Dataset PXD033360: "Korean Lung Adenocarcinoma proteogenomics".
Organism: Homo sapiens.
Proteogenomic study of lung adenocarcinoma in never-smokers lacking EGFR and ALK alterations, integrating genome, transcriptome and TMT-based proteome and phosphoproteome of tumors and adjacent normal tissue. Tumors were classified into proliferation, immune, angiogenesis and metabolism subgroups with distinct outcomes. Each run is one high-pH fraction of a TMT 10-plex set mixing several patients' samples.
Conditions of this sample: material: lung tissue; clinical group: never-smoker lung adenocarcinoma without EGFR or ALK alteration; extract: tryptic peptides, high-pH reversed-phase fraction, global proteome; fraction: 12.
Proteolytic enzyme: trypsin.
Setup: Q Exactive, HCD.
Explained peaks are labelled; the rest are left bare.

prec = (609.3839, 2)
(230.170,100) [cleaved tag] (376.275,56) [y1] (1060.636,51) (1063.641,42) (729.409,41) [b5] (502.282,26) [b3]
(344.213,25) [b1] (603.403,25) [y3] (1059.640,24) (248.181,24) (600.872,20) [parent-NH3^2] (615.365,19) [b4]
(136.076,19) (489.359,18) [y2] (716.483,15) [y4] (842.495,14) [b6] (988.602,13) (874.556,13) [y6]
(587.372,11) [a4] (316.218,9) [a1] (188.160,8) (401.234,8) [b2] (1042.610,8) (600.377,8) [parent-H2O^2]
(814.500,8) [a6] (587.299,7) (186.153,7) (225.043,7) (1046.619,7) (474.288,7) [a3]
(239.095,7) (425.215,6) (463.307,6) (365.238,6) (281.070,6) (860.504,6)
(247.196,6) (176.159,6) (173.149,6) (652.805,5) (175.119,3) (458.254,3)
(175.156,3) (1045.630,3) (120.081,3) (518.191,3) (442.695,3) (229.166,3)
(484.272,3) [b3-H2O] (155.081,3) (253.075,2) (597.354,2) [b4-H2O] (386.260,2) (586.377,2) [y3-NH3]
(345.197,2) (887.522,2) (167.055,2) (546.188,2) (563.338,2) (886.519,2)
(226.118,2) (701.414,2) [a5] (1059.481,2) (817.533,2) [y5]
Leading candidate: (tmt)-NGTLNIK(tmt)
ID confidence: near certain
Mods: a TMT 6/10/11-plex tag on the N-terminus and a TMT 6/10/11-plex tag on K7 | Calculated mass: 1216.7545 Da | Mass error: -1.0 ppm | Intensity explained: 57% | Bonds covered: 6 of 6 | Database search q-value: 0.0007 | From protein: RNA cytidine acetyltransferase (NAT10, Q9H0A0) | Protein positions: 82-88